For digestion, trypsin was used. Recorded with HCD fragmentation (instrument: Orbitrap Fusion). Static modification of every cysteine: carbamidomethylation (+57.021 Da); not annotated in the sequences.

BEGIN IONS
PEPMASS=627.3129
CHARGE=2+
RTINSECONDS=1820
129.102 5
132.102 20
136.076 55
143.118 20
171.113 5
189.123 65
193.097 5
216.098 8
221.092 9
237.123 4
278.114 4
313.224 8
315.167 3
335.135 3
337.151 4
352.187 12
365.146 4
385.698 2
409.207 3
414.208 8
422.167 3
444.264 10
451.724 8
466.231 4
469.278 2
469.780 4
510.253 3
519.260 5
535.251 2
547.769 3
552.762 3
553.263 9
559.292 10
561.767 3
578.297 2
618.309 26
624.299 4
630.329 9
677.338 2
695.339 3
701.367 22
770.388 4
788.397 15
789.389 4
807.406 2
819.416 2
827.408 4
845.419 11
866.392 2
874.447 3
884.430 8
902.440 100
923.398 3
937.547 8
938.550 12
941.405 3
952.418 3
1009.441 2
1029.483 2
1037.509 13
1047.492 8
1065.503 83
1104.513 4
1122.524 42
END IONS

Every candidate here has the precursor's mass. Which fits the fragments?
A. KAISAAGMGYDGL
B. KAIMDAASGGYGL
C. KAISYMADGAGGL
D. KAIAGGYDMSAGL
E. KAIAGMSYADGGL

The peptide is KAIMDAASGGYGL (B). Counting the matched b and y ions gives 7 for A, 21 for B, 7 for C, 7 for D and 7 for E.

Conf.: 0.99
Marked peaks: y1 (132.102), imm Y (136.076), y2-18 (171.113), y2 (189.123), int GY-28 (193.097), int ASG (216.098), int GY (221.092), int GGY (278.114), b3 (313.224), int GGYG (335.135), y3 (352.187), int SGGY (365.146), b8-18(2+) (385.698), y4 (409.207), b9-18(2+) (414.208), b4 (444.264), b10(2+) (451.724), y5 (466.231), y6-18 (535.251), b12-18(2+) (552.762), y6 (553.263), b5 (559.292), b12(2+) (561.767), parent-18(2+) (618.309), y7 (624.299), b6 (630.329), y8 (695.339), b7 (701.367), b8-18 (770.388), b8 (788.397), b9-18 (827.408), b9 (845.419), a10 (874.447), b10-18 (884.430), b10 (902.440), y10-18 (923.398), y10 (941.405), a11 (1037.509), b11-18 (1047.492), b11 (1065.503), b12-18 (1104.513), b12 (1122.524)